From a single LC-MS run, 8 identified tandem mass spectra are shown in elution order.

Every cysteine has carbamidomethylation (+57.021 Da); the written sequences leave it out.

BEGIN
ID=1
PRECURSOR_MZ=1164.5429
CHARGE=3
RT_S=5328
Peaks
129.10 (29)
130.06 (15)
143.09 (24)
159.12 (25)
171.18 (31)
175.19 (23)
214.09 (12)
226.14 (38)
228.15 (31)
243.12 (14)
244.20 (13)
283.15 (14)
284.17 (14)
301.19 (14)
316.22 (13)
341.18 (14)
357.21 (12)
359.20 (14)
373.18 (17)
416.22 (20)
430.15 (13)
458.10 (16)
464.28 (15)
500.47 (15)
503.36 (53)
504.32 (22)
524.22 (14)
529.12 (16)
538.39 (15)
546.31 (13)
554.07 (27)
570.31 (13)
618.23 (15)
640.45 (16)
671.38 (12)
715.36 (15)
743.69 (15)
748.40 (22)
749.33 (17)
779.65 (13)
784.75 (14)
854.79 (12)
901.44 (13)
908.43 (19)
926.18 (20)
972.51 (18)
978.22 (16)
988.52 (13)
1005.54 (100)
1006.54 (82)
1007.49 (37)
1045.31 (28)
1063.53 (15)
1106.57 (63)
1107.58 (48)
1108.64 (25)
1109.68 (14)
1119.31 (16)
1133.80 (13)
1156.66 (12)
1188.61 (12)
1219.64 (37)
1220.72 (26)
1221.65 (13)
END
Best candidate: AVGM[+15.9949]GDADWAKPQIGVGSSWNEITPCNMSLQR
Match confidence: strong, 90%
Intensity explained: 50%
Bond coverage: 11 of 31
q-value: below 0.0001
Protein's organism: Mycolicibacterium smegmatis
Order taken from the database: A1-V2, M4-A7, D8-E22, N27-M28, L30-Q31
Matched peaks: 159.12 -> imm W, 171.18 -> b2, 175.19 -> y1, 228.15 -> b3, 357.21 -> b4-H2O, 416.22 -> y3, 503.36 -> y4, 504.32 -> y4 isotope, 618.23 -> b7, 715.36 -> b8-H2O, 748.40 -> y6, 901.44 -> b9-H2O, 908.43 -> y7, 972.51 -> b10-H2O, 988.52 -> y8-NH3, 1005.54 -> y8, 1006.54 -> y8 isotope, 1063.53 -> b21-H2O 2+, 1106.57 -> y9, 1107.58 -> y9 isotope, 1219.64 -> y10, 1220.72 -> y10 isotope

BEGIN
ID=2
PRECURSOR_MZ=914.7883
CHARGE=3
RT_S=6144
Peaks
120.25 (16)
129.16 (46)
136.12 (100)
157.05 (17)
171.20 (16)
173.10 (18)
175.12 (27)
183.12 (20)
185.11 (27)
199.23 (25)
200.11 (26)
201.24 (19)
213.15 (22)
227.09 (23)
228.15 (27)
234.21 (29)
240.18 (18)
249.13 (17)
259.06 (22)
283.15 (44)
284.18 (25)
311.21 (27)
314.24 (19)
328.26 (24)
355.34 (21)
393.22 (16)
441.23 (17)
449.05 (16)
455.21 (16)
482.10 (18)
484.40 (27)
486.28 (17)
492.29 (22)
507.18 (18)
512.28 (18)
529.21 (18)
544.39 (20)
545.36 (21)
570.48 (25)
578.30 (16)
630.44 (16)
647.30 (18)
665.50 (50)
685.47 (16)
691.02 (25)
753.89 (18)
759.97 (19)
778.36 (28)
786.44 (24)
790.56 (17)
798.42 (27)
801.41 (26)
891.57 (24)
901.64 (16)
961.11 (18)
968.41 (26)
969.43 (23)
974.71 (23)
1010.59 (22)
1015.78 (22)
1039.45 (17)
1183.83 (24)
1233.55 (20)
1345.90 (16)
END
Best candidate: LAQQAAGSAVAYLDDETM[+15.9949]LLSATTASK
Match confidence: strong, 90%
Intensity explained: 34%
Bond coverage: 12 of 26
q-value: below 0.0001
Protein's organism: Mycolicibacterium smegmatis
Order taken from the database: L1-A2, A6-A9, V10-A11, Y12-E16, T17-M18, T23-A25, S26-K27
Matched peaks: 129.16 -> y1-H2O, 136.12 -> imm Y, 157.05 -> a2 or b3 2+, 185.11 -> b2, 234.21 -> y2, 441.23 -> b4, 507.18 -> y5, 512.28 -> b5, 570.48 -> y11 2+, 578.30 -> y6, 647.30 -> y7-H2O, 665.50 -> y7, 778.36 -> y8, 798.42 -> b9, 891.57 -> y9, 968.41 -> b11, 1039.45 -> b20 2+

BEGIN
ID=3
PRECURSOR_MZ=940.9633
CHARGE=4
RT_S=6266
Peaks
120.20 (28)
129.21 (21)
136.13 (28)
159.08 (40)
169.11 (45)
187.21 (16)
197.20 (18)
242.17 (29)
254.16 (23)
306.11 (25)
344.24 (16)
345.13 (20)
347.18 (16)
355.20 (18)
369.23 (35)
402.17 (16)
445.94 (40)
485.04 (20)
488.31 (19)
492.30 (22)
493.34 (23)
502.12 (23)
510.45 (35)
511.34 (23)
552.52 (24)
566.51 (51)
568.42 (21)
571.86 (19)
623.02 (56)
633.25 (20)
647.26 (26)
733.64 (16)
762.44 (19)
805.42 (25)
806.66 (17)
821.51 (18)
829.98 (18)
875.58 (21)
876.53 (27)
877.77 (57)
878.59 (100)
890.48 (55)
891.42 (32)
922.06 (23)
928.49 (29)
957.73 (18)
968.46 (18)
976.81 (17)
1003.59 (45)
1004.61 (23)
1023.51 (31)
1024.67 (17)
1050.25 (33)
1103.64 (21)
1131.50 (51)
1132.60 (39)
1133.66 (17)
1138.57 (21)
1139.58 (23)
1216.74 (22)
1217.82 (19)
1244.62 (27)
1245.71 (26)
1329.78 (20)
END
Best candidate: FDRLTEQLQILTGM[+15.9949]WGTPVGDTFDFAGTHYTVK
Match confidence: very strong, 99%
Intensity explained: 58%
Bond coverage: 15 of 32
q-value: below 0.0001
Protein's organism: Mycolicibacterium smegmatis
Order taken from the database: F1-T5, L11-M14, W15-G16, T17-F23, G27-T28, T31-K33
Matched peaks: 120.20 -> imm F, 129.21 -> y1-H2O, 136.13 -> imm Y, 159.08 -> imm W, 347.18 -> y3, 402.17 -> b3-NH3, 445.94 -> b7 2+, 492.30 -> y4-H2O, 493.34 -> y4-NH3 or b8-H2O 2+, 510.45 -> y4, 566.51 -> b9 2+, 623.02 -> b10 2+, 633.25 -> b5, 647.26 -> y5, 762.44 -> b6, 805.42 -> y7, 876.53 -> y8, 877.77 -> y24 3+ or y16 2+, 890.48 -> b7, 891.42 -> b7 isotope, 928.49 -> y17 2+, 1003.59 -> b8, 1004.61 -> b8 isotope, 1023.51 -> y9, 1024.67 -> y9 isotope, 1050.25 -> y19 2+, 1103.64 -> a9, 1131.50 -> b9, 1132.60 -> b9 isotope, 1138.57 -> y10, 1244.62 -> b10, 1245.71 -> b10 isotope, 1329.78 -> a11

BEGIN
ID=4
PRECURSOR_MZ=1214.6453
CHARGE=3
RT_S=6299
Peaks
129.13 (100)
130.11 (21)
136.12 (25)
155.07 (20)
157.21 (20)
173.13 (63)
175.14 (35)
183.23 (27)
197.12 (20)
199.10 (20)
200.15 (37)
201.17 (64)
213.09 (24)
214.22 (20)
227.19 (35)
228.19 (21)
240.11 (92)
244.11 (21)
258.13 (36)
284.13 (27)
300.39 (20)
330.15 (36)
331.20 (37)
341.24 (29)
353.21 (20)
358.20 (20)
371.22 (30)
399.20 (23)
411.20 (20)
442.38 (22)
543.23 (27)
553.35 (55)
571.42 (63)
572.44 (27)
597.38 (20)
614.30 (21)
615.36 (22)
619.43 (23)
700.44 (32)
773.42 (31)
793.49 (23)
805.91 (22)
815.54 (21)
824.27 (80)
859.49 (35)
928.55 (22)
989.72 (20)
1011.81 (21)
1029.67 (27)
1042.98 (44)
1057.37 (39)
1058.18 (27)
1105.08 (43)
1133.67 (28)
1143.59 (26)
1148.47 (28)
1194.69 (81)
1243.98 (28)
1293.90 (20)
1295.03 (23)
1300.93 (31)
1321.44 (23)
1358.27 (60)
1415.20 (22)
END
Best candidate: SIEKLEDLDLVSQDLLIAHAGELEKFQWFVR
Match confidence: strong, 90%
Intensity explained: 29%
Bond coverage: 10 of 30
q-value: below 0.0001
Protein's organism: Mycolicibacterium smegmatis
Order taken from the database: S1-I2, K4-L5, D9-L10, V11-D14, A18-V30
Matched peaks: 157.21 -> y1-H2O, 173.13 -> a2, 175.14 -> y1, 183.23 -> b2-H2O, 201.17 -> b2, 330.15 -> b3, 553.35 -> b5-H2O, 571.42 -> b5, 572.44 -> b5 isotope, 700.44 -> b6, 793.49 -> b14 2+, 815.54 -> b7, 859.49 -> y14 2+, 928.55 -> b8, 989.72 -> b18-H2O 2+, 1105.08 -> y28 3+, 1243.98 -> y21 2+

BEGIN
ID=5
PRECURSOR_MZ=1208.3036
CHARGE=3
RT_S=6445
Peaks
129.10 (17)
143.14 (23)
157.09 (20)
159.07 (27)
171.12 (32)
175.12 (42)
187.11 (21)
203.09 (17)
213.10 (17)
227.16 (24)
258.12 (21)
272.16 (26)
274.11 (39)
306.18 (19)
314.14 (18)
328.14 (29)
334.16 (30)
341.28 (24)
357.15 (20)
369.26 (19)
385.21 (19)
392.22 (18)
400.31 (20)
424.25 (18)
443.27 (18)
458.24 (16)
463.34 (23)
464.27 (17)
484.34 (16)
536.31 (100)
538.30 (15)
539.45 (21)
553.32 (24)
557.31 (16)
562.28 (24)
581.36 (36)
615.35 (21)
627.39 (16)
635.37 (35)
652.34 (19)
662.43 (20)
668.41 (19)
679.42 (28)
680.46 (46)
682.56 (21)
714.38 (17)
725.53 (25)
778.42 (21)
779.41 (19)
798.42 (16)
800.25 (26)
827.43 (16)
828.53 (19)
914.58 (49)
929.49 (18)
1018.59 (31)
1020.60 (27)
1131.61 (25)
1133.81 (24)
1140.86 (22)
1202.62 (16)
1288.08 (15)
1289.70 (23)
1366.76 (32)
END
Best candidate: GITPDDGPVVVTGATGGVGSVGVDLLSALGYHVVASTGK
Match confidence: strong, 90%
Intensity explained: 24%
Bond coverage: 12 of 38
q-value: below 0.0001
Protein's organism: Mycolicibacterium smegmatis
Order taken from the database: G1-I2, D6-L26, G30-Y31, H32-V33, S36-K39
Matched peaks: 129.10 -> y1-H2O, 143.14 -> a2, 171.12 -> b2, 187.11 -> y2-NH3, 272.16 -> b3, 369.26 -> b4, 392.22 -> y4, 463.34 -> y5, 484.34 -> b5, 562.28 -> y6, 581.36 -> b6-H2O, 798.42 -> y8, 1018.59 -> y10, 1131.61 -> y11, 1202.62 -> y12, 1289.70 -> y13

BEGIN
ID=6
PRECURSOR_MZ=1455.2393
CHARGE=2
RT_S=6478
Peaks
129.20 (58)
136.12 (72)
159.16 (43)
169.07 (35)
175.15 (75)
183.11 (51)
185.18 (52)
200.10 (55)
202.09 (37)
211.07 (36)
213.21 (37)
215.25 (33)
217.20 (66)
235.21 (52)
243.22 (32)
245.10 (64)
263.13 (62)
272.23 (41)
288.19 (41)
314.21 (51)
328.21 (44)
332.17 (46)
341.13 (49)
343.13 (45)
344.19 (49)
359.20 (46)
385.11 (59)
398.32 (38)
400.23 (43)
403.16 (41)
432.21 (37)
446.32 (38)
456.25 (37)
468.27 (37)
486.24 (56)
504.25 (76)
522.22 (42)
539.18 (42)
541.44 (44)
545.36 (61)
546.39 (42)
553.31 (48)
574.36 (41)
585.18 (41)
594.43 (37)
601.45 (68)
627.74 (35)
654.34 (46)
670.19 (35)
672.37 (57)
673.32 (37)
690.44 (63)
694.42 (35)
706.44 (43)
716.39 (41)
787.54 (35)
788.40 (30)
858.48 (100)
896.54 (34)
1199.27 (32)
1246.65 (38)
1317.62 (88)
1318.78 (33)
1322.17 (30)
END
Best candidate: VYVPFSATSVSQAAAIACLDAADELLAR
Match confidence: strong, 90%
Intensity explained: 26%
Bond coverage: 8 of 27
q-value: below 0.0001
Protein's organism: Mycolicibacterium smegmatis
Order taken from the database: V1-Y2, V3-I16, C18-D20, E24-L25, L26-A27
Matched peaks: 136.12 -> imm Y, 175.15 -> y1, 235.21 -> a2, 245.10 -> b2-H2O, 263.13 -> b2, 344.19 -> b3-H2O, 359.20 -> y3, 601.45 -> y5, 716.39 -> y6, 858.48 -> y8, 1246.65 -> y11, 1317.62 -> y12, 1318.78 -> y12 isotope

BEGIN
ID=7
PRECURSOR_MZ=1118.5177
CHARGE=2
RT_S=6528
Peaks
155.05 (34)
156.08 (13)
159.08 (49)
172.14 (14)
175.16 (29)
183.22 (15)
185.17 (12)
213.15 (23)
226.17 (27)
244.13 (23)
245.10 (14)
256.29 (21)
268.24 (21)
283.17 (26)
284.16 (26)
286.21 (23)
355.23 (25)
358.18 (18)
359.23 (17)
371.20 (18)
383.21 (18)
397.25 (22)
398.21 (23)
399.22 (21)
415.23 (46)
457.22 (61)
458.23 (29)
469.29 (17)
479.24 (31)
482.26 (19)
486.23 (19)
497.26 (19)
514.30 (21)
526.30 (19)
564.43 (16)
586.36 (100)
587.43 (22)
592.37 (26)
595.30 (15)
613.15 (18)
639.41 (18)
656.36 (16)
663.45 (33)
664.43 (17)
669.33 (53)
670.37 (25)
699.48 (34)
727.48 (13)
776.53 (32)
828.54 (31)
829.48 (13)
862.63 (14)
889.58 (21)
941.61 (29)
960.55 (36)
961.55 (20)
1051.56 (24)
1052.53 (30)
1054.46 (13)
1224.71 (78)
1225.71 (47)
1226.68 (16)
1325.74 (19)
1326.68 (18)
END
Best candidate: NGWGVPGLSWMPGEVPDPFGH
Match confidence: very strong, 99%
Intensity explained: 29%
Bond coverage: 9 of 20
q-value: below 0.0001
Protein's organism: Mycolicibacterium smegmatis
Order taken from the database: N1-G2, P6-W10, P12-V15, P16-D17, P18-F19, G20-H21
Matched peaks: 155.05 -> b2-NH3, 159.08 -> imm W, 172.14 -> b2, 213.15 -> y2, 358.18 -> b3, 397.25 -> b4-H2O, 398.21 -> b4-NH3, 415.23 -> b4, 457.22 -> y4, 486.23 -> a5, 497.26 -> b5-NH3, 514.30 -> b5, 526.30 -> y10 2+, 669.33 -> y6, 670.37 -> y6 isotope, 1051.56 -> y10, 1054.46 -> b10

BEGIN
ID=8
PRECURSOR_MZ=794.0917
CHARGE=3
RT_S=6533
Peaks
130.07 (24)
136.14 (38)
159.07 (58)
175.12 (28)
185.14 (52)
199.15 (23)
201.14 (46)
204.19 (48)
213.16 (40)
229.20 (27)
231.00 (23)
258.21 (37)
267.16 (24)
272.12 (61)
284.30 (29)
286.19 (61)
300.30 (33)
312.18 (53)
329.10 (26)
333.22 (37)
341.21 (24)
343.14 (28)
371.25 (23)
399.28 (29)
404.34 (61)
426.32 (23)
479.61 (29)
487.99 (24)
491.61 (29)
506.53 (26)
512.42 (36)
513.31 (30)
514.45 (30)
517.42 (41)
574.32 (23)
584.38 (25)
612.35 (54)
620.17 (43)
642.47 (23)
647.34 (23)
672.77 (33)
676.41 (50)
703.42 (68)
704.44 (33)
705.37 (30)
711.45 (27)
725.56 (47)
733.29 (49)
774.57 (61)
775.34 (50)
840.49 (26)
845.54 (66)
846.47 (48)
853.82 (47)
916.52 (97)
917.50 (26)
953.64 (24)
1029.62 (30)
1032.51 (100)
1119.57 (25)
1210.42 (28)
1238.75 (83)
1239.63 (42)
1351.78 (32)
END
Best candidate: DLGLLDPEKADAIIAAAGEIAEGK
Match confidence: very strong, 99%
Intensity explained: 48%
Bond coverage: 16 of 23
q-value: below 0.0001
Protein's organism: Mycolicibacterium smegmatis
Order taken from the database: D1-L2, D6-K9, A10-D11, G18-E19, G23-K24
Matched peaks: 201.14 -> a2, 204.19 -> y2, 229.20 -> b2, 258.21 -> a3, 286.19 -> b3, 333.22 -> y3, 371.25 -> a4, 399.28 -> b4, 404.34 -> y4, 491.61 -> b9 2+, 512.42 -> b5, 517.42 -> y5, 584.38 -> b11 2+, 620.17 -> b12 2+, 676.41 -> b13 2+, 703.42 -> y7, 704.44 -> y7 isotope, 733.29 -> b14 2+, 774.57 -> y8, 845.54 -> y9, 916.52 -> y10, 917.50 -> y10 isotope, 953.64 -> a9, 1029.62 -> y11, 1238.75 -> b12, 1239.63 -> b12 isotope, 1351.78 -> b13

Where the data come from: Sample organism: Mycolicibacterium smegmatis. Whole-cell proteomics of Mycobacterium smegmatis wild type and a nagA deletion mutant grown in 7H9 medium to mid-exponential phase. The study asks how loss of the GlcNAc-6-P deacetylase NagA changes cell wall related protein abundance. Sample details: material: whole cells; medium: Middlebrook 7H9; time: mid-exponential phase (OD600 0.8); genotype: wild type. For digestion, trypsin was used. The mass spectrometer was Orbitrap Fusion. Fragment tolerance: 0.5 m/z.